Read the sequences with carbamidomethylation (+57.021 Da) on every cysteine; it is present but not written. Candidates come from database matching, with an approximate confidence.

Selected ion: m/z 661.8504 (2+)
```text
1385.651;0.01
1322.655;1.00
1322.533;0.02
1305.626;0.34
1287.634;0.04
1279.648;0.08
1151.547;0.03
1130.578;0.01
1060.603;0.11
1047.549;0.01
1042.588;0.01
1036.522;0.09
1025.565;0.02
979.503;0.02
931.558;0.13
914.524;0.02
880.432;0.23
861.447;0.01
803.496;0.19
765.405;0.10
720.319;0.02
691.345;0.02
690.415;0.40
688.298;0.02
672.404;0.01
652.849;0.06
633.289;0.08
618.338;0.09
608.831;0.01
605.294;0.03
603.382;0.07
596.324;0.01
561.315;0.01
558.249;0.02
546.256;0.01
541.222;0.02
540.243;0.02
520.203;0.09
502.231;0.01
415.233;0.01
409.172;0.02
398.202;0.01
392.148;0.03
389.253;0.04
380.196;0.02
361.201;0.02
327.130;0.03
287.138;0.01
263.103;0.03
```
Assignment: DFEQISK[hydroxyisobutyryl]TIR
Estimated confidence: strong, 90%
Other contenders: none found
Modifications: hydroxyisobutyrylation on K7; Monoisotopic mass: 1321.6878 Da; Precursor mass error: -1.2 ppm; Share of listed intensity explained: 36%; Bond coverage: 6 of 9; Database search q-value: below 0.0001; Species: Mus musculus; Neutral mass: 1321.686 Da
Interpreted peaks:
690.415	y5
803.496	y6
931.558	y7
1060.603	y8
520.203	b4
633.289	b5
603.382	y4
652.849	p-18^2
389.253	y3
605.294	a5
263.103	b2
392.148	b3
720.319	b6
914.524	y7-17
1042.588	y8-18
1130.578	b9-18
672.404	y5-18

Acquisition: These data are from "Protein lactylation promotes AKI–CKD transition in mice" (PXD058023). Sample organism: Mus musculus. The sample: material: kidney. Protease used: trypsin. Instrument of acquisition: timsTOF Pro. Charge deconvolution was applied to those fragments whose charge was readable.